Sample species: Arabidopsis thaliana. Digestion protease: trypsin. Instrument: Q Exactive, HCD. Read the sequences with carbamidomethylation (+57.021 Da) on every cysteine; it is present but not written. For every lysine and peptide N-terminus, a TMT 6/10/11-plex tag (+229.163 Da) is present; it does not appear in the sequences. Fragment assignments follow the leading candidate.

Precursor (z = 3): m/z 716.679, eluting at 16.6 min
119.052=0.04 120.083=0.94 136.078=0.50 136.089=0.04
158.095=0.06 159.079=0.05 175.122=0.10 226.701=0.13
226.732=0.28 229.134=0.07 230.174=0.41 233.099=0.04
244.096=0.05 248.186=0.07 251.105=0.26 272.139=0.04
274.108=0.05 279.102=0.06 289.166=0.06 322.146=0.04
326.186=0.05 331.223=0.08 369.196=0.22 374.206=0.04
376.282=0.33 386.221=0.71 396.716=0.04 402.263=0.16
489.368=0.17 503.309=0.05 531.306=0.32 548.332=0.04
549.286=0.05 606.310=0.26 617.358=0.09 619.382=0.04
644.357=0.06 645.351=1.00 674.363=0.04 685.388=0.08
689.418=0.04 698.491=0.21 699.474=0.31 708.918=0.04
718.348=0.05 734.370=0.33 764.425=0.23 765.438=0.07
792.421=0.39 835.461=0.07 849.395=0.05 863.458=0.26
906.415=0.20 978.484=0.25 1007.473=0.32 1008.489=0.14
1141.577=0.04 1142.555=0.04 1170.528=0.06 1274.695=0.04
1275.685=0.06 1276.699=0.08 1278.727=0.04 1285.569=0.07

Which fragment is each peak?
immonium F = 120.083, immonium Y = 136.078, y1-NH3 = 158.095, int TG = 159.079, y1 = 175.122, cleaved tag = 230.174, int EN = 244.096, int N[Deamidated]Y-CO = 251.105, y3-NH3 = 272.139, int TGD = 274.108, int N[Deamidated]Y = 279.102, y3 = 289.166, int YTG = 322.146, b1 = 331.223, y4-NH3 = 369.196, y4 = 386.221, b2 = 402.263, a3 = 503.309, b3 = 531.306, y5 = 549.286, y6 = 606.310, a4 = 617.358, b4 = 645.351, y7 = 734.370, a5 = 764.425, a5 isotope = 765.438, b5 = 792.421, a6 = 835.461, y8 = 849.395, b6 = 863.458, y9 = 906.415, b7 = 978.484, y10 = 1007.473, y10 isotope = 1008.489, y11 = 1170.528, y12 = 1285.569

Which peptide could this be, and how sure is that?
{"TAENFAN[Deamidated]YTGDQGYPGGR": "99%"}

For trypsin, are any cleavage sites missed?
No, none.

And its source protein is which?
Chlorophyll a-b binding protein, chloroplastic (AN1_LOCUS1714, A0A654EA44), residues 181 to 198 (not unique: other genes encoding it, 3).